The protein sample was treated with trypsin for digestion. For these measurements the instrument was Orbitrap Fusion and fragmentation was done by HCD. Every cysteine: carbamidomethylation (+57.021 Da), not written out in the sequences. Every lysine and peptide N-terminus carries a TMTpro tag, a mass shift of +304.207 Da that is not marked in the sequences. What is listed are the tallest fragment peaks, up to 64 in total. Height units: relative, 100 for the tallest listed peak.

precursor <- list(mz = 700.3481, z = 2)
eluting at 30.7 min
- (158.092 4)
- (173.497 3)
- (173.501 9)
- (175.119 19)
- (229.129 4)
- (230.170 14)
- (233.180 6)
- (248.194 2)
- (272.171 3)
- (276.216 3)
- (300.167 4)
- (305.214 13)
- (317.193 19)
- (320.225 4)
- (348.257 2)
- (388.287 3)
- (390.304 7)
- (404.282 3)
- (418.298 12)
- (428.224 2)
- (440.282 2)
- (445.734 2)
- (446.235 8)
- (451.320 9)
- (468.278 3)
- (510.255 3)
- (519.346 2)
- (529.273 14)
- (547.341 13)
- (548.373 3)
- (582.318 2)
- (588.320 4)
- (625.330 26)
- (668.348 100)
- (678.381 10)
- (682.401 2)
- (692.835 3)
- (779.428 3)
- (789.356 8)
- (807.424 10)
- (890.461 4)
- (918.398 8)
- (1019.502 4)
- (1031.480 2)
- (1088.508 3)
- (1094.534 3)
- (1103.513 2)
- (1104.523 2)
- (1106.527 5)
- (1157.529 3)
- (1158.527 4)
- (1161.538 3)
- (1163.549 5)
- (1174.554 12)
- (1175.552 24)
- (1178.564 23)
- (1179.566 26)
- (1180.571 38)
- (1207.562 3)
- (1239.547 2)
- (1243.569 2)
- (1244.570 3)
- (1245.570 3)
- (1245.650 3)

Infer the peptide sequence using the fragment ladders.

Precursor neutral mass is 1398.682 Da (m/z 700.3481, charge state 2+).

y ladder as read from the C-terminus, with water plus a proton (19.018) as the base:
y1 175.119: +156.101 = R
y3 317.193: +142.074 = maybe A + A
y4 446.235: +129.042 = E
Whole peptide (MH+) minus the last y ion: 953.45 = an unassigned stretch

Stepping through the b ions from the N-terminus, beginning from a proton (1.007):
b1 418.298: +417.291 = L/I with the terminal +304.21
b2 547.341: +129.043 = E
b3 678.381: +131.040 = M
b4 807.424: +129.043 = E

The complement of y 446.235 lies 147.04 from b 807.424: M(+15.99)

Combined: LEMEM(ox)E[142.074 Da]R. These steps give only the mass of each gap. L = Leu or Ile.

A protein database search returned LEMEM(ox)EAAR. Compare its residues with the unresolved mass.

The gap of 142.074 is AA, calculated 142.074.
The whole peptide comes to 1398.681 Da, against 1398.682 measured.

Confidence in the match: firm
Interpreted peaks:
* 175.119 = y1
* 317.193 = y3
* 446.235 = y4
* 418.298 = b1
* 547.341 = b2
* 678.381 = b3
* 807.424 = b4
* 158.092 = y1-NH3
* 229.129 = y2-NH3
* 300.167 = y3-NH3
* 428.224 = y4-H2O
* 529.273 = y5-CH4SO
* 789.356 = y7-CH4SO
* 918.398 = y8-CH4SO
* 890.461 = b5-CH4SO
* 1019.502 = b6-CH4SO
* 1207.562 = b8-H2O
* 390.304 = a1
* 519.346 = a2
* 779.428 = a4
* 668.348 = precursor-CH4SO(2+)
* 305.214 = whole tag